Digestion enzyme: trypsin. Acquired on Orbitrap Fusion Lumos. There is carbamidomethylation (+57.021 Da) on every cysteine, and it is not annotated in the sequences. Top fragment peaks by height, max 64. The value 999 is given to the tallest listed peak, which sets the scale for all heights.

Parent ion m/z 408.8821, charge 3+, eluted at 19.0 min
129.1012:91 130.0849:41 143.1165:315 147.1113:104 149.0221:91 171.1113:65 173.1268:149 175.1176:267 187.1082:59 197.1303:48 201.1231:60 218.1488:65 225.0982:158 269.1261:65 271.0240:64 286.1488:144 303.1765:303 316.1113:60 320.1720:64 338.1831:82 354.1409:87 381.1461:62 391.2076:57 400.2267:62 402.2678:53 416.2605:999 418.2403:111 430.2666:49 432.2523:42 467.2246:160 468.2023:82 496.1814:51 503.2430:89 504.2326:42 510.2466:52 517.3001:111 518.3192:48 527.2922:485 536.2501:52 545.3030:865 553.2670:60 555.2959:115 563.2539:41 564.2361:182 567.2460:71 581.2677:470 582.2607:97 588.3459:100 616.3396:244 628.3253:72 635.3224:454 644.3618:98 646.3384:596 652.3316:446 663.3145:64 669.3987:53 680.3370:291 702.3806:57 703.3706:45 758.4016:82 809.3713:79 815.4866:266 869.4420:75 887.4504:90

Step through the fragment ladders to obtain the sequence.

At charge 3+, a precursor m/z of 408.8821 gives a neutral mass of 1223.624 Da.

y ions: C-terminus first, starting mass water plus a proton (19.018):
y1 175.1176: +156.0998 = R
y2 303.1765: +128.0589 = Q
y3 416.2605: +113.0840 = L/I
y4 545.3030: +129.0425 = E
y5 644.3618: +99.0588 = V
y6 758.4016: +114.0398 = N
y7 887.4504: +129.0488 = E
The last y ion falls 337.18 short of MH+, which corresponds to unidentified residues

From a start of one proton (1.007), the b ions read from the N-terminal end:
b2 201.1231: +200.1158 = a gap, perhaps L/I + S, or T + V
b3 338.1831: +137.0600 = H
b4 467.2246: +129.0415 = E
b5 581.2677: +114.0431 = N
b6 680.3370: +99.0693 = V
b7 809.3713: +129.0343 = E
From: last b ion; to: whole peptide (MH+ - H2O); difference: 397.25 = unidentified residues

Together the steps give <200.1158>HENVELQR, with each open stretch written as its mass. Mass does not tell L from I, so L stands for either.

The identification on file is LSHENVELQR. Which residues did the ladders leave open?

The gap of 200.1158 is LS, calculated 200.116.
Calculated mass 1223.626 Da; observed 1223.624 Da.

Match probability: 99%
Assigned peaks: 175.1176 -> y1; 303.1765 -> y2; 416.2605 -> y3; 545.3030 -> y4; 644.3618 -> y5; 758.4016 -> y6; 887.4504 -> y7; 201.1231 -> b2; 338.1831 -> b3; 467.2246 -> b4; 581.2677 -> b5; 680.3370 -> b6; 809.3713 -> b7; 286.1488 -> y2-17; 527.2922 -> y4-18; 869.4420 -> y7-18; 320.1720 -> b3-18; 563.2539 -> b5-18; 564.2361 -> b5-17; 663.3145 -> b6-17; 173.1268 -> a2; 225.0982 -> internal SH; 354.1409 -> internal SHE